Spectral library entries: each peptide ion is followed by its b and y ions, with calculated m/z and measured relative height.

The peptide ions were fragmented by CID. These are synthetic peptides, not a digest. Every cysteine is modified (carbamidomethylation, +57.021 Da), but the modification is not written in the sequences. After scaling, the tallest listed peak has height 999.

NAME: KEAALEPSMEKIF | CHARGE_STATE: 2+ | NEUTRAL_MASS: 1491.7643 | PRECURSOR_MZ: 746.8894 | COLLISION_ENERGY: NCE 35
# mz | Height | label
1364.677 | 40 | y12
1235.634 | 40 | y11
1214.609 | 130 | b11
1164.597 | 20 | y10
1093.560 | 30 | y9
1086.514 | 190 | b10
980.476 | 60 | y8
957.471 | 70 | b9
851.433 | 230 | y7
826.430 | 20 | b8
664.350 | 999 | b12 2+
642.346 | 260 | b6
607.808 | 50 | b11 2+
543.760 | 20 | b10 2+
536.308 | 10 | y4
513.303 | 90 | b5
407.265 | 30 | y3
400.219 | 20 | b4
329.182 | 10 | b3
279.170 | 30 | y2
258.145 | 20 | b2

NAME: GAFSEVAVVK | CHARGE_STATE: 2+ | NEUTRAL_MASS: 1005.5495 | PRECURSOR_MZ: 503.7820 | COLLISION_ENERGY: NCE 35
# mz | Height | label
878.498 | 160 | y8
860.451 | 240 | b9
761.383 | 250 | b8
731.430 | 420 | y7
662.314 | 160 | b7
644.398 | 220 | y6
591.277 | 100 | b6
515.355 | 230 | y5
492.209 | 110 | b5
475.271 | 20 | y9 2+
439.753 | 999 | y8 2+
416.287 | 150 | y4
363.166 | 90 | b4
345.250 | 200 | y3
276.134 | 90 | b3
246.181 | 150 | y2
147.113 | 20 | y1

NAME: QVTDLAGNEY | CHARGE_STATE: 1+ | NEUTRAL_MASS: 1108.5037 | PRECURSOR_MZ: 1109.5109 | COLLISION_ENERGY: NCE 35
# mz | Height | label
928.437 | 999 | b9
882.384 | 363 | y8
799.394 | 227 | b8
781.336 | 227 | y7
685.352 | 114 | b7
666.309 | 136 | y6
628.330 | 227 | b6
557.293 | 114 | b5
553.225 | 159 | y5
482.188 | 23 | y4
444.209 | 23 | b4

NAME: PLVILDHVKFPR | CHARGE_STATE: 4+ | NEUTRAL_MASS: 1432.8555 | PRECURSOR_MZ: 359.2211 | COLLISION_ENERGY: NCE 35
# mz | Height | label
651.408 | 60 | b6
646.404 | 40 | y5
612.367 | 50 | y10 2+
581.853 | 20 | b10 2+
562.832 | 789 | y9 2+
547.335 | 80 | y4
536.381 | 40 | b5
508.319 | 170 | b9 2+
506.290 | 999 | y8 2+
449.748 | 939 | y7 2+
446.275 | 120 | y11 3+
444.271 | 30 | b8 2+
423.297 | 460 | b4
420.589 | 60 | b11 3+
419.240 | 150 | y3
408.580 | 290 | y10 3+
394.737 | 60 | b7 2+
392.235 | 490 | y6 2+
388.238 | 370 | b10 3+
375.557 | 90 | y9 3+
339.215 | 40 | b9 3+
337.863 | 200 | y8 3+
323.705 | 80 | y5 2+
310.213 | 300 | b3
300.168 | 70 | y7 3+
274.171 | 50 | y4 2+
272.172 | 649 | y2
261.826 | 509 | y6 3+
211.144 | 320 | b2
210.124 | 140 | y3 2+
183.117 | 270 | y4 3+
175.119 | 250 | y1
136.589 | 40 | y2 2+

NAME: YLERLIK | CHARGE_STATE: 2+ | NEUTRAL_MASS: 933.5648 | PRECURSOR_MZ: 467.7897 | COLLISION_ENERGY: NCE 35
# mz | Height | label
788.466 | 999 | b6
771.509 | 120 | y6
675.382 | 220 | b5
658.425 | 629 | y5
562.298 | 60 | b4
529.382 | 210 | y4
406.197 | 40 | b3
394.737 | 10 | b6 2+
386.258 | 120 | y6 2+
373.281 | 20 | y3
338.195 | 30 | b5 2+
329.716 | 20 | y5 2+
277.155 | 140 | b2
260.197 | 50 | y2
147.113 | 110 | y1

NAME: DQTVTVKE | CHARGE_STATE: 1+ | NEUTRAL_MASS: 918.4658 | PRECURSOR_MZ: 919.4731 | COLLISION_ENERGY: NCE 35
# mz | Height | label
804.446 | 999 | y7
772.420 | 127 | b7
676.388 | 236 | y6
644.325 | 381 | b6
575.340 | 164 | y5
545.257 | 236 | b5
476.271 | 599 | y4
444.209 | 109 | b4
375.224 | 164 | y3
345.140 | 109 | b3
276.155 | 127 | y2

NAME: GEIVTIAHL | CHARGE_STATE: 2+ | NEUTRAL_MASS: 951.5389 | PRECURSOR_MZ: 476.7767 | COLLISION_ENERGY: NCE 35
# mz | Height | label
821.452 | 220 | b8
766.482 | 430 | y7
684.393 | 80 | b7
653.398 | 899 | y6
613.356 | 170 | b6
554.330 | 999 | y5
500.271 | 190 | b5
453.282 | 350 | y4
448.266 | 130 | y8 2+
411.229 | 290 | b8 2+
399.224 | 519 | b4
383.745 | 420 | y7 2+
340.198 | 280 | y3
327.203 | 10 | y6 2+
300.155 | 430 | b3
269.161 | 120 | y2
227.145 | 40 | y4 2+
187.071 | 190 | b2

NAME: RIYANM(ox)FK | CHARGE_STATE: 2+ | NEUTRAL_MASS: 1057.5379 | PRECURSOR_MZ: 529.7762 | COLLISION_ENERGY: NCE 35
# mz | Height | label
912.440 | 761 | b7
902.444 | 174 | y7
789.360 | 111 | y6
765.371 | 999 | b6
626.297 | 79 | y5
618.336 | 587 | b5
555.260 | 79 | y4
504.293 | 206 | b4
456.723 | 32 | b7 2+
441.217 | 127 | y3
433.256 | 174 | b3
383.189 | 666 | b6 2+
309.672 | 32 | b5 2+
294.181 | 333 | y2
270.192 | 32 | b2